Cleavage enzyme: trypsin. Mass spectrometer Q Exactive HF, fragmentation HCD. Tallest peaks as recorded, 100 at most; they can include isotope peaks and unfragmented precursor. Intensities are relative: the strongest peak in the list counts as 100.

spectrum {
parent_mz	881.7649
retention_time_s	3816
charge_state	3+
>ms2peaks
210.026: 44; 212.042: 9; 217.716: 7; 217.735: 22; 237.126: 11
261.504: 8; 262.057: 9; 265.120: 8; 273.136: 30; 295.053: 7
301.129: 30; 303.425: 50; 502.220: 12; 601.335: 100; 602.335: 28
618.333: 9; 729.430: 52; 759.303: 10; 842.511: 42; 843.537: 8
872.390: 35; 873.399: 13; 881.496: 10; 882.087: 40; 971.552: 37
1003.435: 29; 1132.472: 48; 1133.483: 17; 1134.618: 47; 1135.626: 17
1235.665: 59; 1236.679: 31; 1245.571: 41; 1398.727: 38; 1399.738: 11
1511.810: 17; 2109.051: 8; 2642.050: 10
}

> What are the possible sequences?
HYNQTDLMELYTYELKPTVER (prob. 99%)

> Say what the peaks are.
  237.126 internal YT-CO
  265.120 internal YT
  273.136 a2
  301.129 b2
  502.220 b8 2+
  601.335 y5
  602.335 y5 isotope
  618.333 y10 2+
  729.430 y6
  759.303 b6
  842.511 y7
  872.390 b7
  873.399 b7 isotope
  971.552 y8
  1003.435 b8
  1132.472 b9
  1133.483 b9 isotope
  1134.618 y9
  1135.626 y9 isotope
  1235.665 y10
  1245.571 b10
  1398.727 y11
  1399.738 y11 isotope
  1511.810 y12

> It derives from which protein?
DNA helicase (Dvir\GJ10883, B4M466), residues 1087 to 1107.

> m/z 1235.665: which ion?
m/z 1235.665: y10, the last 10 residues (TYELKPTVER), charge 1+.

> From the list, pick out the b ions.
b2, b6, b7, b8, b9 and b10.

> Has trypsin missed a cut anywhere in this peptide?
Missed cleavages: none.